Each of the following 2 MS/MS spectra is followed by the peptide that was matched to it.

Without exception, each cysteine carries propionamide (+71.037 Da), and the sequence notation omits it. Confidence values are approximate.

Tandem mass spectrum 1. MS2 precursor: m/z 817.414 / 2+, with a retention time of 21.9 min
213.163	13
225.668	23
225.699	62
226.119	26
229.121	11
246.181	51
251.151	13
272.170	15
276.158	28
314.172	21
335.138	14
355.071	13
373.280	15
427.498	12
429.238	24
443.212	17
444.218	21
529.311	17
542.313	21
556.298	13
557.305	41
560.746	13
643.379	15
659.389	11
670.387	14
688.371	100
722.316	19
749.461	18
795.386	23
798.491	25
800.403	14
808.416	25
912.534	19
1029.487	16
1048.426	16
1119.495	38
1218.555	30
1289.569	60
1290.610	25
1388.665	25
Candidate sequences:
1) [Formyl]-TEPQTHYYAVAVVK - high
Molecular formula: C75H112N18O23
Assigned peaks:
213.163	13	none
225.668	23	none
225.699	62	none
226.119	26	internal PQ
229.121	11	none
246.181	51	y(2)
251.151	13	none
272.170	15	none
276.158	28	none
314.172	21	none
335.138	14	none
355.071	13	none
373.280	15	none
427.498	12	none
429.238	24	none
443.212	17	none
444.218	21	none
529.311	17	none
542.313	21	none
556.298	13	none
557.305	41	none
560.746	13	none
643.379	15	none
659.389	11	none
670.387	14	none
688.371	100	y(12)²⁺
722.316	19	b(6)
749.461	18	y(7)
795.386	23	none
798.491	25	none
800.403	14	none
808.416	25	p-H2O²⁺
912.534	19	y(8)
1029.487	16	none
1048.426	16	b(8)
1119.495	38	b(9)
1218.555	30	b(10)
1289.569	60	b(11)
1290.610	25	none
1388.665	25	b(12)

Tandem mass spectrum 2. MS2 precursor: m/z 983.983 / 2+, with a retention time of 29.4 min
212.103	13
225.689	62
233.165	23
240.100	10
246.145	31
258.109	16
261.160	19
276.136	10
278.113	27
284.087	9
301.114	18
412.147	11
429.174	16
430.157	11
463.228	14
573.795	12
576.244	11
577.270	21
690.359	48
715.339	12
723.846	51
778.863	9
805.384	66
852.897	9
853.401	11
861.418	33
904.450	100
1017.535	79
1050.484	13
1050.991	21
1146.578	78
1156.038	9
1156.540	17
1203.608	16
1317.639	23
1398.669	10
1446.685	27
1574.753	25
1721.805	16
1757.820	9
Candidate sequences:
1) LGEYNIEVVEGNEQFIN - high
Molecular formula: C87H131N21O31
Assigned peaks:
212.103	13	none
225.689	62	none
233.165	23	none
240.100	10	none
246.145	31	y(2)
258.109	16	none
261.160	19	none
276.136	10	none
278.113	27	none
284.087	9	none
301.114	18	internal EGN
412.147	11	none
429.174	16	internal GNEQ
430.157	11	none
463.228	14	b(4)
573.795	12	none
576.244	11	none
577.270	21	b(5)
690.359	48	b(6)
715.339	12	none
723.846	51	none
778.863	9	none
805.384	66	none
852.897	9	none
853.401	11	none
861.418	33	none
904.450	100	none
1017.535	79	b(9)
1050.484	13	none
1050.991	21	none
1146.578	78	b(10)
1156.038	9	none
1156.540	17	none
1203.608	16	b(11)
1317.639	23	b(12)
1398.669	10	none
1446.685	27	b(13)
1574.753	25	b(14)
1721.805	16	b(15)
1757.820	9	none

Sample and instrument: The peptides come from proteins digested with trypsin. Fragmentation by HCD; spectra measured on Orbitrap Exploris 240.